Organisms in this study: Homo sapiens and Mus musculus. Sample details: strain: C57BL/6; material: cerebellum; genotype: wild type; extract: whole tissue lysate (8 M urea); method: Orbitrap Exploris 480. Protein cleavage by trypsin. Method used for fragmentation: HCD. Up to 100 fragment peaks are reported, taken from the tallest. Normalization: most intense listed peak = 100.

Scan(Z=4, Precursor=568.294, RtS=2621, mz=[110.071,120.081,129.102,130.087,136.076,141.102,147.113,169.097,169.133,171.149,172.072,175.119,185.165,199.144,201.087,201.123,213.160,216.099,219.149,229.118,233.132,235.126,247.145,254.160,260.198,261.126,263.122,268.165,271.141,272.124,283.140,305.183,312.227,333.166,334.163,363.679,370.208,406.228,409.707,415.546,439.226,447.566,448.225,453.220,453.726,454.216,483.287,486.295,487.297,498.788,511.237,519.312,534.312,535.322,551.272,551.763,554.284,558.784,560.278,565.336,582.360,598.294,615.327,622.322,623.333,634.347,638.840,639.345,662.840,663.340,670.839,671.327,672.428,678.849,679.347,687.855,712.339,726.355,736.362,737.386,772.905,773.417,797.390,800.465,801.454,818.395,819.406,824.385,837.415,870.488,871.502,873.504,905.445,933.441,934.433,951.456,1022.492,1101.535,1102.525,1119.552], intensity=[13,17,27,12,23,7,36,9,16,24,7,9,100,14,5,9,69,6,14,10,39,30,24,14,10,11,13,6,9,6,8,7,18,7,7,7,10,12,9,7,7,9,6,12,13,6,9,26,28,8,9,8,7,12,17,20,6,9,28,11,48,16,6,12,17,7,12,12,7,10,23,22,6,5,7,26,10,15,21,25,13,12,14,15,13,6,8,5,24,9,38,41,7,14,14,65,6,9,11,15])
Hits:
- RPQTDQAVEFFIRDKYEK [high]
Modifications: none; Chemical formula: C102H156N28O31; Intensity explained: 20%; Backbone bonds with an ion: 7 of 17; Precursor neutral mass: 2269.147 Da; Order taken from the database: R1-P2, Q3-D5, F10-E17
Peak assignments: {"immonium F": 120.081, "y1-H2O+": 129.102, "y1-NH3+": 130.087, "immonium Y": 136.076, "y1+": 147.113, "b4-H2O++": 233.132, "b2+": 254.160, "b6++": 363.679, "b5+": 598.294, "y9++": 623.333, "y10-H2O++": 678.849, "y10-NH3++": 679.347, "y10++": 687.855, "b6+": 726.355, "y11++": 737.386, "y12++": 772.905, "b7+": 797.390}